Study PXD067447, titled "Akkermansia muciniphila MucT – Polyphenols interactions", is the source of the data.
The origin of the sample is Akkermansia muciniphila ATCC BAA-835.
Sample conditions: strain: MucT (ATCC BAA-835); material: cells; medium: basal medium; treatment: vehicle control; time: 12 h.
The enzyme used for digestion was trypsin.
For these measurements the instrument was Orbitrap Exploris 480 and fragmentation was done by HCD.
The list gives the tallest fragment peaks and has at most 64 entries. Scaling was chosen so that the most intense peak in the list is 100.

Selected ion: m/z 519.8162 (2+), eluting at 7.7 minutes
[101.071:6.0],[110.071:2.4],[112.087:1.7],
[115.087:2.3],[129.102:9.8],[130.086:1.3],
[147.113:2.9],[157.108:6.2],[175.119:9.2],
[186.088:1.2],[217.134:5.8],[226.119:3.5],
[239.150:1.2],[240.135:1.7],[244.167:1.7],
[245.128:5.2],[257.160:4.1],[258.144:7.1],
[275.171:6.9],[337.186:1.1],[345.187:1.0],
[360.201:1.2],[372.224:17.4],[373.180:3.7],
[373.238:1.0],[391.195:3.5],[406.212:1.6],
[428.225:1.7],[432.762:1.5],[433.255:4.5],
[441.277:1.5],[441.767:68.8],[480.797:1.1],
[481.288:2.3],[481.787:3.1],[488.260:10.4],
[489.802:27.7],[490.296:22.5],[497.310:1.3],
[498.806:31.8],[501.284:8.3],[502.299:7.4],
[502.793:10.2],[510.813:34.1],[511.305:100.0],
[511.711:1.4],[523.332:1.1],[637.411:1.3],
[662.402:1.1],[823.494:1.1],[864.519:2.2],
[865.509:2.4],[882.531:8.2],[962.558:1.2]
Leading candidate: RGLPVRGQR
How sure: 90%
Alternatives: none close
Chemical formula: C43H79N19O11
Error: -2.7 ppm
Intensity explained: 53%
Taxon: Akkermansia muciniphila
Measured neutral mass: 1037.618 Da
What each peak is: 175.12 -> y1; 360.20 -> y3; 882.53 -> y8; 441.77 -> y8^2+; 523.33 -> b5; 864.52 -> b8; 432.76 -> b8^2+; 157.11 -> y1-H2O; 865.51 -> y8-NH3; 433.26 -> y8-NH3^2+; 662.40 -> b6-NH3; 510.81 -> prec-H2O^2+; 511.31 -> prec-NH3^2+; 186.09 -> int GQ; 101.07 -> immonium Q; 112.09 -> immonium R-NH3